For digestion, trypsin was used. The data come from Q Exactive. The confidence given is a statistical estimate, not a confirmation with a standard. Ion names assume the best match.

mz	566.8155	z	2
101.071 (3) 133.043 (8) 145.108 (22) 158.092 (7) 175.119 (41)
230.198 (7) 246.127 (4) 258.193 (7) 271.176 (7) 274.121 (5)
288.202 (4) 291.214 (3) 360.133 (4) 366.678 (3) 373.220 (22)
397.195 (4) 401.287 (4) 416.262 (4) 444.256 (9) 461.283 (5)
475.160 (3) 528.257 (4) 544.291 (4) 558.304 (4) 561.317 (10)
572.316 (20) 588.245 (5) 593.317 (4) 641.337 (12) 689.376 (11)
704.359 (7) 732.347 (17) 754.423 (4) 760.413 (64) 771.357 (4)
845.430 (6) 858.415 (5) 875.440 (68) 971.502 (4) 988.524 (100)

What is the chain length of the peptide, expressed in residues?
Length: 8 residues.

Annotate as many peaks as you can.
875.440: y7
760.413: y6
175.119: y1
145.108: cleaved tag
373.220: b2
572.316: b4
732.347: b5
689.376: y5
561.317: y4
444.256: b3
133.043: imm(C(cam))
230.198: a1
271.176: y2-17
258.193: b1
158.092: y1-17
845.430: b6
274.121: C[+57.0215]L internal
858.415: y7-17
288.202: y2
401.287: y3
360.133: AQC[+57.0215] internal
416.262: a3
246.127: C[+57.0215]L-28 internal
544.291: y4-17
558.304: p-17^2
101.071: imm(Q)
475.160: DAQC[+57.0215] internal

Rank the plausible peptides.
[+144.1021]-LDAQC[+57.0215]LLR, probability 99%

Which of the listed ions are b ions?
b1, b2, b3, b4, b5 and b6.